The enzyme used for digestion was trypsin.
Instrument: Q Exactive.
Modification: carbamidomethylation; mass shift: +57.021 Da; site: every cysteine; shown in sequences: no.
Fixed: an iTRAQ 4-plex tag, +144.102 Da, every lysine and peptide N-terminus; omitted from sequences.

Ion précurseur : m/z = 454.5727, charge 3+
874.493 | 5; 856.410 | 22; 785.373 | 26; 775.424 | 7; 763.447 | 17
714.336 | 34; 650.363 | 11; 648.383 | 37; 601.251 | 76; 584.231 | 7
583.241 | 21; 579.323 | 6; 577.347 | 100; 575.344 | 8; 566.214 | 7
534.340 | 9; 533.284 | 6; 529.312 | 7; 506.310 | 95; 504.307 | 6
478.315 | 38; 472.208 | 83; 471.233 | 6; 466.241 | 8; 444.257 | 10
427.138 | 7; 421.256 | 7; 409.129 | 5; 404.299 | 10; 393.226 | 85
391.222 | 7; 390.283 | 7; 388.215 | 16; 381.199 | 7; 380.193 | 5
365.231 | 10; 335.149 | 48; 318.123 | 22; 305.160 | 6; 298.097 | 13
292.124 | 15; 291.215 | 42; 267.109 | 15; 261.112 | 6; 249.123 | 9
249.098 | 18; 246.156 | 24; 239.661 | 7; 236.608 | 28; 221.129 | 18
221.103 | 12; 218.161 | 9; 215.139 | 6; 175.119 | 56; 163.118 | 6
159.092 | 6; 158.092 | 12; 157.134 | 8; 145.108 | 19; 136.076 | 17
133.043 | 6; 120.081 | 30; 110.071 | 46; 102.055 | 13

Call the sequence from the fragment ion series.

The neutral mass calculated from the precursor m/z 454.5727 and charge 3+ is 1360.696 Da.

In the y series, reading runs from the C-terminus and begins at water plus a proton (19.018):
y1 175.119: +156.101 = R
y2 335.149: +160.030 = C(+57.02)
y3 472.208: +137.059 = H
y4 601.251: +129.043 = E
y5 714.336: +113.085 = L/I
y6 785.373: +71.037 = A
y7 856.410: +71.037 = A
How far from the last y ion to MH+? 505.29 = a gap, left open

b-ion ladder, read starting at the N-terminus, from a single proton (1.007):
b1 246.156: +245.149 = T with the terminal +144.10
b2 393.226: +147.070 = F
b3 506.310: +113.084 = L/I
b4 577.347: +71.037 = A
b5 648.383: +71.036 = A

TFIAALEHCR is the matched peptide, and its calculated mass is 1360.704 Da. The ladders do not distinguish L from I.

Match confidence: 99%
Fragment ions: imm E at 102.055 | imm H at 110.071 | imm F at 120.081 | imm C(cam) at 133.043 | cleaved tag at 145.108 | y1-NH3 at 158.092 | y1 at 175.119 | a1 at 218.161 | y3++ at 236.608 | b1 at 246.156 | internal-EH-H2O at 249.098 | internal-EH at 267.109 | y4-H2O++ at 292.124 | internal-HC at 298.097 | y2-NH3 at 318.123 | y2 at 335.149 | a2 at 365.231 | internal-LEH at 380.193 | b2 at 393.226 | internal-EHC-H2O at 409.129 | internal-EHC at 427.138 | y3 at 472.208 | a3 at 478.315 | b3 at 506.310 | b4 at 577.347 | y4-H2O at 583.241 | y4 at 601.251 | b5 at 648.383 | y5 at 714.336 | y6 at 785.373 | y7 at 856.410